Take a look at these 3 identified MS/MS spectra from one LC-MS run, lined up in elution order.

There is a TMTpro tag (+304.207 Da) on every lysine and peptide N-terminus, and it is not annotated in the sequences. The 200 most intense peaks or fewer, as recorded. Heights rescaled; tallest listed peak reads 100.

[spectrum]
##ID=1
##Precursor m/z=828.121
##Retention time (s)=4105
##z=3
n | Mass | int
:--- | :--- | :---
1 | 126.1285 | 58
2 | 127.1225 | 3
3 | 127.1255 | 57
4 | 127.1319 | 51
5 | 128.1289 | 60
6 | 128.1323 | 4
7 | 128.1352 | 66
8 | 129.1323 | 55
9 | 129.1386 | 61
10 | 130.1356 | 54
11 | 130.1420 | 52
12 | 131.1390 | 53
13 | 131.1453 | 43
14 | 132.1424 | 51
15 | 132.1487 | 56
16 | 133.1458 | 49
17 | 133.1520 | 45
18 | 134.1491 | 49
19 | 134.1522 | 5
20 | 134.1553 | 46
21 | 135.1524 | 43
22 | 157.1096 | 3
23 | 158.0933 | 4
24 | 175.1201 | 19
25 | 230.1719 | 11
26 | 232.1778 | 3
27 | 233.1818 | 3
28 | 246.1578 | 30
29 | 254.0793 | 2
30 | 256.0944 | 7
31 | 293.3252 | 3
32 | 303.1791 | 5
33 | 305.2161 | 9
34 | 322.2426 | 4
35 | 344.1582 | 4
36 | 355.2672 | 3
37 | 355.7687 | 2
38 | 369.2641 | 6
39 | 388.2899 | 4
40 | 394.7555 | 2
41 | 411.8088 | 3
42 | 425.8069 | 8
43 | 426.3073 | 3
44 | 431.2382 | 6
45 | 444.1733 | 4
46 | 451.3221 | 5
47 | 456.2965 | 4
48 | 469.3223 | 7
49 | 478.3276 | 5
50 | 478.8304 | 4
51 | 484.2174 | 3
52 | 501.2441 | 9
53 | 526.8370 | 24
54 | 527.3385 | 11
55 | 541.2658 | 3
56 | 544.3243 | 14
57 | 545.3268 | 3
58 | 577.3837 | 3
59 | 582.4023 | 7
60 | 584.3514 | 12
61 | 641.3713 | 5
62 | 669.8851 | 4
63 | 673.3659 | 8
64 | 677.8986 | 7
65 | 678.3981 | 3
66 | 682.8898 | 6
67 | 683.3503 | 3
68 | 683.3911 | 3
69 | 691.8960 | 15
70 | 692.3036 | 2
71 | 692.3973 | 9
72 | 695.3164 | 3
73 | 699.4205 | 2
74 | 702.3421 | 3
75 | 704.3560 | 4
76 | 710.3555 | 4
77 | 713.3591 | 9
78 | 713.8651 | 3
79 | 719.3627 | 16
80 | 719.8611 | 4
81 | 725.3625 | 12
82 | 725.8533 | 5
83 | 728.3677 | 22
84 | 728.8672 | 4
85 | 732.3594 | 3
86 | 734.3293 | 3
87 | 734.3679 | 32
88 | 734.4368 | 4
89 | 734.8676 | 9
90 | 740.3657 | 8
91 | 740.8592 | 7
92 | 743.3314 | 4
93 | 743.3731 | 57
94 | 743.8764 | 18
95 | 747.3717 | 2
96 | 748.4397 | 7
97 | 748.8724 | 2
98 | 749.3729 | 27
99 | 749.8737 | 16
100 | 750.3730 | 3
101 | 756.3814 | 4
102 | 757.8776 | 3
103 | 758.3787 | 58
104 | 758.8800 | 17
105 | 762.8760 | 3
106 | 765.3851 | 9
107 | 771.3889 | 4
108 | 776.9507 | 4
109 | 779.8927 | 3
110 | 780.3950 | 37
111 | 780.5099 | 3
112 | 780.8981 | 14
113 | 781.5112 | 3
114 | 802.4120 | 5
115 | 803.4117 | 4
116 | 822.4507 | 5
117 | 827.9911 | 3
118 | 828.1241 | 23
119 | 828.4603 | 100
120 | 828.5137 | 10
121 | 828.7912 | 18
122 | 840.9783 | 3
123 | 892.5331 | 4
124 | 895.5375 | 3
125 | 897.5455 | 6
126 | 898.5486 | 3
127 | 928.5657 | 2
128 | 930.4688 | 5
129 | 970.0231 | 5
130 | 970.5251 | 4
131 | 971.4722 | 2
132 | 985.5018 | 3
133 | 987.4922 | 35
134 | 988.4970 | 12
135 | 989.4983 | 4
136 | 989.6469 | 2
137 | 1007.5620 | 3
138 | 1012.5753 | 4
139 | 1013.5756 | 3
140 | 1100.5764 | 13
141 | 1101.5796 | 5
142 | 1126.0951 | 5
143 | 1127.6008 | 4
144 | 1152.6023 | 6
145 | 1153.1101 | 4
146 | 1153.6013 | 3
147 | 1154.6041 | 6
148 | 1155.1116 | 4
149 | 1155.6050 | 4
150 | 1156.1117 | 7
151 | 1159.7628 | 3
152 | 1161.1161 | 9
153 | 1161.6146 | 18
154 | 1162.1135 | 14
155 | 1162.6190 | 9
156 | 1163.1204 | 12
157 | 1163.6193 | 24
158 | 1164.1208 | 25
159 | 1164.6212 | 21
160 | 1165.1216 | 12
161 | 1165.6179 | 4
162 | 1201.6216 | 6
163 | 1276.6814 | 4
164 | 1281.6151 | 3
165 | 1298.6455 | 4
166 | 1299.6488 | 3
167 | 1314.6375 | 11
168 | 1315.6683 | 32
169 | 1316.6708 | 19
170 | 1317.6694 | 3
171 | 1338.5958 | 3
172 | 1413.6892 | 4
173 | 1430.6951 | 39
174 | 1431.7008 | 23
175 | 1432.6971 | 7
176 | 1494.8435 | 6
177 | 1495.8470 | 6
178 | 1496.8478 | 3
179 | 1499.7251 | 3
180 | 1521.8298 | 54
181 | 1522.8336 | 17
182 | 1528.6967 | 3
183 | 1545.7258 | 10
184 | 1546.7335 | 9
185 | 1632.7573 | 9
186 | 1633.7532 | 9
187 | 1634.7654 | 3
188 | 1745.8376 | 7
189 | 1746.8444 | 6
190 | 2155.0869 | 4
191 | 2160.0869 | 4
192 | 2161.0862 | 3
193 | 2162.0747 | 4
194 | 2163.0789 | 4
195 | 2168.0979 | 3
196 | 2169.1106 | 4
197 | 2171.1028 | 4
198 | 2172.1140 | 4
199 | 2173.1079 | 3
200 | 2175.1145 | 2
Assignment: KLSDDNTIGQEEIQQR (confidence 99%)
Chemical formula: C92[13C]14H178N26[15N]4O37
Identified fragments: {"126.1285": "reporter ion", "127.1225": "reporter ion", "127.1255": "reporter ion", "127.1319": "reporter ion", "128.1289": "reporter ion", "128.1323": "reporter ion", "128.1352": "reporter ion", "129.1323": "reporter ion", "129.1386": "reporter ion", "130.1356": "reporter ion", "130.1420": "reporter ion", "131.1390": "reporter ion", "131.1453": "reporter ion", "132.1424": "reporter ion", "132.1487": "reporter ion", "133.1458": "reporter ion", "133.1520": "reporter ion", "134.1491": "reporter ion", "134.1522": "reporter ion", "134.1553": "reporter ion", "135.1524": "reporter ion", "157.1096": "y1-H2O", "158.0933": "y1-NH3", "175.1201": "y1", "303.1791": "y2", "305.2161": "cleaved tag", "369.2641": "b1(2+)", "425.8069": "b2(2+)", "426.3073": "b2(2+) isotope", "431.2382": "y3", "444.1733": "internal GQEE", "469.3223": "b3(2+)", "526.8370": "b4(2+)", "527.3385": "b4(2+) isotope", "544.3243": "y4", "545.3268": "y4 isotope", "584.3514": "b5(2+)", "641.3713": "b6(2+)", "673.3659": "y5", "682.8898": "b7-H2O(2+)", "683.3911": "b7-H2O(2+) isotope", "691.8960": "b7(2+)", "692.3973": "b7(2+) isotope", "748.4397": "b8(2+)", "776.9507": "b9(2+)", "802.4120": "y6", "803.4117": "y6 isotope", "822.4507": "prec-NH3(3+)", "828.1241": "prec(3+)", "840.9783": "b10(2+)", "930.4688": "y7", "970.0231": "b12(2+)", "970.5251": "b12(2+) isotope", "987.4922": "y8", "988.4970": "y8 isotope", "989.4983": "y8 2nd isotope", "1100.5764": "y9", "1101.5796": "y9 isotope", "1201.6216": "y10", "1298.6455": "y11-NH3", "1299.6488": "y11-NH3 isotope", "1315.6683": "y11", "1316.6708": "y11 isotope", "1317.6694": "y11 2nd isotope", "1430.6951": "y12", "1431.7008": "y12 isotope", "1432.6971": "y12 2nd isotope", "1528.6967": "y13-NH3", "1545.7258": "y13", "1546.7335": "y13 isotope", "1632.7573": "y14", "1633.7532": "y14 isotope", "1634.7654": "y14 2nd isotope", "1745.8376": "y15", "1746.8444": "y15 isotope"}

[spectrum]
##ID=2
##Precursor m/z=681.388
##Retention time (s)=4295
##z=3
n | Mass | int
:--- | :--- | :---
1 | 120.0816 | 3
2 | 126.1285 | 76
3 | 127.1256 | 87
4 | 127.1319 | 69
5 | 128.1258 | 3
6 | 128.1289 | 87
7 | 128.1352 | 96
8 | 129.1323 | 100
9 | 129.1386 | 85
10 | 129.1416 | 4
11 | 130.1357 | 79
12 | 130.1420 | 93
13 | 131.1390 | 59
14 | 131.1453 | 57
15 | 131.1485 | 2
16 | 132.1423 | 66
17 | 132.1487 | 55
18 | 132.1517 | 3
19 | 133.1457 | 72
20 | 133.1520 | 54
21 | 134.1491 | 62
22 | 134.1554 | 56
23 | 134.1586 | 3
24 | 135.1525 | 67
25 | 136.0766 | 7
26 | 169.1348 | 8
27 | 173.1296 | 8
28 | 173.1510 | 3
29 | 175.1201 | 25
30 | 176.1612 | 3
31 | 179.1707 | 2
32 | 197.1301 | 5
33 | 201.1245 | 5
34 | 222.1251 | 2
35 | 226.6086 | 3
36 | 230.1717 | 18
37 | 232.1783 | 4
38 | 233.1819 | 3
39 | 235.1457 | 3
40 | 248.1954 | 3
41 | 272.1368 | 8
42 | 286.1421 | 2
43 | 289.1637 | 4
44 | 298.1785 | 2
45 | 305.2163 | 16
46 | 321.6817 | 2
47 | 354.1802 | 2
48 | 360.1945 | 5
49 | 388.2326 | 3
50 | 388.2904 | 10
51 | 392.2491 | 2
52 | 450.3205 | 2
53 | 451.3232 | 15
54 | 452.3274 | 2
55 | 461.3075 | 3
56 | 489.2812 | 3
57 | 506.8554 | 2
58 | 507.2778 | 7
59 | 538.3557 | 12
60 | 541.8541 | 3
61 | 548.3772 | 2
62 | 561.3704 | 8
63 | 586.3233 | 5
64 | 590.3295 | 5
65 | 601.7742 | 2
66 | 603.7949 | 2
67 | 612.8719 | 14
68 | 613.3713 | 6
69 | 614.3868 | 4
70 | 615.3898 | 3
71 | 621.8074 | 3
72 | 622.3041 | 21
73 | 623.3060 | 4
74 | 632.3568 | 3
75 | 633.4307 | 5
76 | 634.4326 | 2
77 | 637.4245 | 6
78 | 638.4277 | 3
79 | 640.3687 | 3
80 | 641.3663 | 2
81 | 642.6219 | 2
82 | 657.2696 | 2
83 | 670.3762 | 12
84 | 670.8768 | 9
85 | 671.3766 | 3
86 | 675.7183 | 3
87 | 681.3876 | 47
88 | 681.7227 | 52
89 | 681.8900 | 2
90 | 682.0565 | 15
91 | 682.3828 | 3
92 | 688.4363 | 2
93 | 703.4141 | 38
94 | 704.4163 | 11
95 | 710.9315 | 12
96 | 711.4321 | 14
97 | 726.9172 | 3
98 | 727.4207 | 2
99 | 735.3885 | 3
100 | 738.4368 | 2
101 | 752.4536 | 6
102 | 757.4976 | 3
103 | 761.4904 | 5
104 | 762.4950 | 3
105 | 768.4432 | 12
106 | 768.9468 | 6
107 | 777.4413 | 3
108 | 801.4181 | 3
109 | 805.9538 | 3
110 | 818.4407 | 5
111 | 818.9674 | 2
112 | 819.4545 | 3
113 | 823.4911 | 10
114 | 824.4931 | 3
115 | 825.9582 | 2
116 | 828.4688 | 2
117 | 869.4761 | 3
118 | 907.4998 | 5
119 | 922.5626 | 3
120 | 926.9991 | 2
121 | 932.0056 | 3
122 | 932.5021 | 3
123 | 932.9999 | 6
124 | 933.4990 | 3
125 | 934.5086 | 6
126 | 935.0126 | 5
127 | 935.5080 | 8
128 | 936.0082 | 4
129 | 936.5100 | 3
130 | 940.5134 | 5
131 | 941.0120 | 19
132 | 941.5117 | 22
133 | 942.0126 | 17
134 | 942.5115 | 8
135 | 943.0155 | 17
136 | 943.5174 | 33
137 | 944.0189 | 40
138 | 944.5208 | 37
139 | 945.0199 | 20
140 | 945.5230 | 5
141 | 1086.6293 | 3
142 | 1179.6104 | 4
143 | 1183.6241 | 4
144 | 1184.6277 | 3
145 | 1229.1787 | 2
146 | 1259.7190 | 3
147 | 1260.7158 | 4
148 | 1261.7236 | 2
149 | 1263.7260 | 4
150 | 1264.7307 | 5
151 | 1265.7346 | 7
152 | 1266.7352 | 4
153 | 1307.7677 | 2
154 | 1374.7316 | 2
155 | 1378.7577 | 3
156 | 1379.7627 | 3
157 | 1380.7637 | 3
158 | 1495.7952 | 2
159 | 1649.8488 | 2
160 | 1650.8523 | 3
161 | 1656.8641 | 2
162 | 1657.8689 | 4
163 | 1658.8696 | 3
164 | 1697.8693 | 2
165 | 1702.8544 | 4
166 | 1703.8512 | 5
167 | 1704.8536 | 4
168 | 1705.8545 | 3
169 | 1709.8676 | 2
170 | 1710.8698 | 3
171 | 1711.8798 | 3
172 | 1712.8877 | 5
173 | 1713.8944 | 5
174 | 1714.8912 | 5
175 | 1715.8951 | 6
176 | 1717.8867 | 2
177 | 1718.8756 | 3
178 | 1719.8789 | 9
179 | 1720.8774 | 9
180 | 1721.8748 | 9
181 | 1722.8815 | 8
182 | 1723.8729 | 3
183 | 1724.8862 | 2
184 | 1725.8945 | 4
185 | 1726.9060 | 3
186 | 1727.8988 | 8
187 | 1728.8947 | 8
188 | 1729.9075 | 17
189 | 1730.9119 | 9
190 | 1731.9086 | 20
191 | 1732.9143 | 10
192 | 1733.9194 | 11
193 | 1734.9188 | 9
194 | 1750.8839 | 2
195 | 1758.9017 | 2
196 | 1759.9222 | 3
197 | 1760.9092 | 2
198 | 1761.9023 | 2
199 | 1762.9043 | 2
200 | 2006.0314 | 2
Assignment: SDDLGKDLTTVNR (confidence 99%)
Chemical formula: C74[13C]14H150N20[15N]4O30
Identified fragments: {"126.1285": "reporter ion", "127.1256": "reporter ion", "127.1319": "reporter ion", "128.1258": "reporter ion", "128.1289": "reporter ion", "128.1352": "reporter ion", "129.1323": "reporter ion", "129.1386": "reporter ion", "129.1416": "reporter ion", "130.1357": "reporter ion", "130.1420": "reporter ion", "131.1390": "reporter ion", "131.1453": "reporter ion", "131.1485": "reporter ion", "132.1423": "reporter ion", "132.1487": "reporter ion", "132.1517": "reporter ion", "133.1457": "reporter ion", "133.1520": "reporter ion", "134.1491": "reporter ion", "134.1554": "reporter ion", "134.1586": "reporter ion", "135.1525": "reporter ion", "175.1201": "y1", "272.1368": "y2-NH3", "286.1421": "internal DLG", "289.1637": "y2", "305.2163": "cleaved tag", "388.2326": "y3", "392.2491": "b1", "489.2812": "y4", "507.2778": "b2", "590.3295": "y5", "622.3041": "b3", "623.3060": "b3 isotope", "670.3762": "b7(2+)", "670.8768": "b7(2+) isotope", "671.3766": "b7(2+) 2nd isotope", "675.7183": "prec-NH3(3+)", "681.3876": "prec(3+)", "681.7227": "prec(3+) isotope", "682.0565": "prec(3+) 2nd isotope", "703.4141": "y6", "704.4163": "y6 isotope", "710.9315": "y10(2+)", "711.4321": "y10(2+) isotope", "726.9172": "b8(2+)", "727.4207": "b8(2+) isotope", "735.3885": "b4", "768.4432": "y11(2+)", "768.9468": "y11(2+) isotope", "777.4413": "b9(2+)", "801.4181": "y7-NH3", "818.4407": "y7", "818.9674": "b10-H2O(2+)", "819.4545": "b10-NH3(2+)", "825.9582": "y12(2+)", "1307.7677": "y9"}

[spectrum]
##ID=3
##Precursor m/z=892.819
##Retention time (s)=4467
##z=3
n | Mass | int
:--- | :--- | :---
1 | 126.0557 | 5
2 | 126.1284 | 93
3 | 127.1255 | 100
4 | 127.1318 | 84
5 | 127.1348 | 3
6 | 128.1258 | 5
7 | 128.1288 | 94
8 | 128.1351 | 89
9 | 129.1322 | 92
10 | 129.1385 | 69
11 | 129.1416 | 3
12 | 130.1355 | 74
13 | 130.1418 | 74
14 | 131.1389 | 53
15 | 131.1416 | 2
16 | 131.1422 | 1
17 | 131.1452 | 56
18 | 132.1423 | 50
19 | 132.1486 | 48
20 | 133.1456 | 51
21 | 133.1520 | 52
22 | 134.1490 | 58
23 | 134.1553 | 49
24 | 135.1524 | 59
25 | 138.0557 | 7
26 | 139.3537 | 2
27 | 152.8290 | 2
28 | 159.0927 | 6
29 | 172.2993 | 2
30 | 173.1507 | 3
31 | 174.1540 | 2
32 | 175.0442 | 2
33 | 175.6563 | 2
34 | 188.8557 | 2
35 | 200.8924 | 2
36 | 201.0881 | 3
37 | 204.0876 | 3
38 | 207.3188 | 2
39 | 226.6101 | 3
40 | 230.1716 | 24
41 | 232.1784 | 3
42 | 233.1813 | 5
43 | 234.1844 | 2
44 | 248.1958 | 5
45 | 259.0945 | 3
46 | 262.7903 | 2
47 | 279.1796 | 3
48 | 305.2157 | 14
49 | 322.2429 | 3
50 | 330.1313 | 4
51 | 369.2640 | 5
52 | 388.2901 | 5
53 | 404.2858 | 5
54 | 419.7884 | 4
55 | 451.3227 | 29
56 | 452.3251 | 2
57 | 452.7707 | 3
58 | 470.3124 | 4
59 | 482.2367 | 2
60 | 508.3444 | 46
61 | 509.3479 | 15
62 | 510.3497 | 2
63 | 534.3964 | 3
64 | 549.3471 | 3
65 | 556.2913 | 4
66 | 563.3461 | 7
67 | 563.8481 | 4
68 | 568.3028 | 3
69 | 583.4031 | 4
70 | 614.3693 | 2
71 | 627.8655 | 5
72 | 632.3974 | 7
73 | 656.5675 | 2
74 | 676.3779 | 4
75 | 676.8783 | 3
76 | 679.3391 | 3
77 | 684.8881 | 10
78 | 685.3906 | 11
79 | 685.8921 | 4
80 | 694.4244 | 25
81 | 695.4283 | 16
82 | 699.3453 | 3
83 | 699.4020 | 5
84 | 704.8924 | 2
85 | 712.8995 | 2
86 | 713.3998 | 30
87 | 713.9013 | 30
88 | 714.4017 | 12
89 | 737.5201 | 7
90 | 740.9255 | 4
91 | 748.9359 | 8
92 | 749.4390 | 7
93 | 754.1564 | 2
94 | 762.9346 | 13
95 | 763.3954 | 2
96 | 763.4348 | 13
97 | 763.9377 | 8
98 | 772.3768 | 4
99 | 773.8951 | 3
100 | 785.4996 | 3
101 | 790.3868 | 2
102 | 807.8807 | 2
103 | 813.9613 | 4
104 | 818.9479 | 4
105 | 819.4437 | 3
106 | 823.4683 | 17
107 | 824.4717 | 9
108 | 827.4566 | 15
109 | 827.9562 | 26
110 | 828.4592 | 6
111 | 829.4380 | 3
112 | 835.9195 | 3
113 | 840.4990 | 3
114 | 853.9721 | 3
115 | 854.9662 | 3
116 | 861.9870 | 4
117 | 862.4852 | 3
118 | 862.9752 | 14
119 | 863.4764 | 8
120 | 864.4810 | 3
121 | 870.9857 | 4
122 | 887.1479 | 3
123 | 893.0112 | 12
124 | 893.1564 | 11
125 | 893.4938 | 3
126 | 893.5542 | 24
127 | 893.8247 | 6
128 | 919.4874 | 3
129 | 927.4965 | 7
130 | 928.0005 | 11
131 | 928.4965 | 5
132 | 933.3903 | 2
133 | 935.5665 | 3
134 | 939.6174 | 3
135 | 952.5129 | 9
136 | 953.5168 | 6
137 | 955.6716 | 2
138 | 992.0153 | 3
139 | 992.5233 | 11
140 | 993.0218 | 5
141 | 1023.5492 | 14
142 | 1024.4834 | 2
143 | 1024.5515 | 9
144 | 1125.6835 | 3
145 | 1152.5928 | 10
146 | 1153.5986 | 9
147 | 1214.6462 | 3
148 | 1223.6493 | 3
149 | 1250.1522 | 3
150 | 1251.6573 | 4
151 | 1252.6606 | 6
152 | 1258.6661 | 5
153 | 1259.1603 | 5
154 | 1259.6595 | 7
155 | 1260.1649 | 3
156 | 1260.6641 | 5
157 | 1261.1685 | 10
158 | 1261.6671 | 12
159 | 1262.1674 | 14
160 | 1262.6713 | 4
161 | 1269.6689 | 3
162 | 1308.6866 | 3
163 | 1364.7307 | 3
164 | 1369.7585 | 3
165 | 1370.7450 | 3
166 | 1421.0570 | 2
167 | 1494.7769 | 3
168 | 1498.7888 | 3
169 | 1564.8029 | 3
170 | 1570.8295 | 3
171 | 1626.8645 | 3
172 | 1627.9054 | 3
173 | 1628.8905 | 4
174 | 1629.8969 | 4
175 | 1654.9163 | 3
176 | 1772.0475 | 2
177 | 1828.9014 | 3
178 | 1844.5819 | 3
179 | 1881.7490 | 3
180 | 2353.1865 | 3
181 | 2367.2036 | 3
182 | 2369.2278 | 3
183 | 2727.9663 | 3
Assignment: KTTGEENGVEAEEWGK (confidence 99%)
Chemical formula: C98[13C]21H189N23[15N]6O39
Identified fragments: {"126.1284": "reporter ion", "127.1255": "reporter ion", "127.1318": "reporter ion", "127.1348": "reporter ion", "128.1258": "reporter ion", "128.1288": "reporter ion", "128.1351": "reporter ion", "129.1322": "reporter ion", "129.1385": "reporter ion", "129.1416": "reporter ion", "130.1355": "reporter ion", "130.1418": "reporter ion", "131.1389": "reporter ion", "131.1416": "reporter ion", "131.1422": "reporter ion", "131.1452": "reporter ion", "132.1423": "reporter ion", "132.1486": "reporter ion", "133.1456": "reporter ion", "133.1520": "reporter ion", "134.1490": "reporter ion", "134.1553": "reporter ion", "135.1524": "reporter ion", "159.0927": "Imm-W", "201.0881": "internal EA", "259.0945": "internal EE", "305.2157": "cleaved tag", "330.1313": "internal EAE", "369.2640": "b1(2+)", "419.7884": "b2(2+)", "451.3227": "y1", "452.3251": "y1 isotope", "470.3124": "b3(2+)", "508.3444": "y2", "509.3479": "y2 isotope", "510.3497": "y2 2nd isotope", "563.3461": "b5(2+)", "563.8481": "b5(2+) isotope", "627.8655": "b6(2+)", "676.3779": "b7-NH3(2+)", "676.8783": "b7-NH3(2+) isotope", "684.8881": "b7(2+)", "685.3906": "b7(2+) isotope", "685.8921": "b7(2+) 2nd isotope", "694.4244": "y3", "695.4283": "y3 isotope", "704.8924": "b8-NH3(2+)", "713.3998": "b8(2+)", "713.9013": "b8(2+) isotope", "714.4017": "b8(2+) 2nd isotope", "737.5201": "b1", "762.9346": "b9(2+)", "763.4348": "b9(2+) isotope", "763.9377": "b9(2+) 2nd isotope", "818.9479": "b10-NH3(2+)", "819.4437": "b10-NH3(2+) isotope", "823.4683": "y4", "824.4717": "y4 isotope", "827.4566": "b10(2+)", "827.9562": "b10(2+) isotope", "828.4592": "b10(2+) 2nd isotope", "853.9721": "b11-H2O(2+)", "862.9752": "b11(2+)", "863.4764": "b11(2+) isotope", "887.1479": "prec-NH3(3+)", "927.4965": "b12(2+)", "928.0005": "b12(2+) isotope", "928.4965": "b12(2+) 2nd isotope", "939.6174": "b3", "952.5129": "y5", "953.5168": "y5 isotope", "992.0153": "b13(2+)", "1023.5492": "y6", "1024.5515": "y6 isotope", "1125.6835": "b5", "1152.5928": "y7", "1153.5986": "y7 isotope", "1251.6573": "y8", "1308.6866": "y9"}

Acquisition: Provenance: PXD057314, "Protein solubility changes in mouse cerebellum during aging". Sample organism: Mus musculus. Conditions of this sample: run type: fraction series; material: cerebellum; fraction: 64. Proteins were proteolysed with trypsin. For these measurements the instrument was Orbitrap Exploris 480 and fragmentation was done by HCD.